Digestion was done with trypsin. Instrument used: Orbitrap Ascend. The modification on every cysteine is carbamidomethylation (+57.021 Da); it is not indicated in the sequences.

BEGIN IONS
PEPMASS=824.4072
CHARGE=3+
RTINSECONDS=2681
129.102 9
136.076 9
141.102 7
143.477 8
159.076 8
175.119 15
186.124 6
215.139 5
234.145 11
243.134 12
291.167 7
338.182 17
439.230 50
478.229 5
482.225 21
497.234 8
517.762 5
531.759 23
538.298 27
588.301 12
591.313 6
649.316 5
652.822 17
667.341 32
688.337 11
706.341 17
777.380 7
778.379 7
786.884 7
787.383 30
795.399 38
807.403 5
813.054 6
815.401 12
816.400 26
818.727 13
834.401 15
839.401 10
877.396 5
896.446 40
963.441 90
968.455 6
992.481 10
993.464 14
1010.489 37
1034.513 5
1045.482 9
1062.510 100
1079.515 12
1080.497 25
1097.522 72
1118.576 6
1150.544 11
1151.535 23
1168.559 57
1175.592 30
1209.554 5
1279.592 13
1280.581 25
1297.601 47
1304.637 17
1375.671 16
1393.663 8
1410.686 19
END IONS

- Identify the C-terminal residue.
  R (arginine).

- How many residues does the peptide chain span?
  The peptide is 20 residues long.

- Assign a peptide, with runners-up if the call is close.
  1. [Dimethyl]-K[Dimethyl]YELDQEVIEASNTQEVTYR (prob. 0.90)

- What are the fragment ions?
  imm Y: 136.076
internal AS: 159.076
y1: 175.119
internal EL-CO: 215.139
internal EL: 243.134
y2: 338.182
y3: 439.230
y8-NH3²⁺: 497.234
y4: 538.298
y5: 667.341
y6-NH3: 778.379
y6: 795.399
y7: 896.446
y8-H2O: 992.481
y8-NH3: 993.464
y8: 1010.489
y18²⁺: 1062.510
y9-H2O: 1079.515
y9-NH3: 1080.497
y9: 1097.522
y10-H2O: 1150.544
y10-NH3: 1151.535
y10: 1168.559
y11-H2O: 1279.592
y11-NH3: 1280.581
y11: 1297.601
y12-NH3: 1393.663
y12: 1410.686

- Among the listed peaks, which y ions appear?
  y1, y2, y3, y4, y5, y6, y7, y8, y9, y10, y11, y12 and y18.

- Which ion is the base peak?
  m/z: 1062.510 | Ion: y18²⁺ | Description: the last 18 residues (ELDQEVIEASNTQEVTYR), charge 2+